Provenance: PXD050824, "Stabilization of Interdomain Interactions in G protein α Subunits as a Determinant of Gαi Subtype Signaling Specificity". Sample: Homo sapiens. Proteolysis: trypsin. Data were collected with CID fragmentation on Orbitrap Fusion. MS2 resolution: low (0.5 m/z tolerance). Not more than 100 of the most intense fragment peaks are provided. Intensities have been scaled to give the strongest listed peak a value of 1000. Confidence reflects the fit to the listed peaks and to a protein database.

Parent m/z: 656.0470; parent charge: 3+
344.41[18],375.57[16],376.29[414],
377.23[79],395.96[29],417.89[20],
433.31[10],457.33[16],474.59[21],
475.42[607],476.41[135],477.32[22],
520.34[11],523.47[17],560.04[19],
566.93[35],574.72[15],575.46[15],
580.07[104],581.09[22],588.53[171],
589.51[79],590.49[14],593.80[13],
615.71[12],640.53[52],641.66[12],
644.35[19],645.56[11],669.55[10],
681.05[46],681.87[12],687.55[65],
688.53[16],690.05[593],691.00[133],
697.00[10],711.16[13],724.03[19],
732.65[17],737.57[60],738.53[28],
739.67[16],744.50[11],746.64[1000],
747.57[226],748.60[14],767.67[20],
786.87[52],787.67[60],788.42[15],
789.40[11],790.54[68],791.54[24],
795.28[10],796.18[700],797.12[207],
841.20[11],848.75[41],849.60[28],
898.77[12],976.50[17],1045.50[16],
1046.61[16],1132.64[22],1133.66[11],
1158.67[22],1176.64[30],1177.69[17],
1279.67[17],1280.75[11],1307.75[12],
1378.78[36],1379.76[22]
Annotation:
376.29,y1
475.42,y2
588.53,y3
790.54,y5
395.96,y5++
767.67,y12++
1176.64,b11
1307.75,b12
1378.78,b13
690.05,b13++
746.64,b14++
796.18,b15++
1158.67,b11-H2O
580.07,b11-H2O++
681.05,b13-H2O++
737.57,b14-H2O++
377.23,y1 isotope
476.41,y2 isotope
589.51,y3 isotope
791.54,y5 isotope
1177.69,b11 isotope
1379.76,b13 isotope
Best match: AVVYSNTIQSIMAIVK(+229.16)
Match probability: 0.99
PTMs: a TMT 6/10/11-plex tag on K16
Chemical formula: C86[13C]4H153N20[15N]O25S
Source protein: Guanine nucleotide-binding protein G(i) subunit alpha-2 (GNAI2, P04899)
Measured neutral mass: 1965.119 Da
Stretches of unproven order: A1-Y4, S5-I11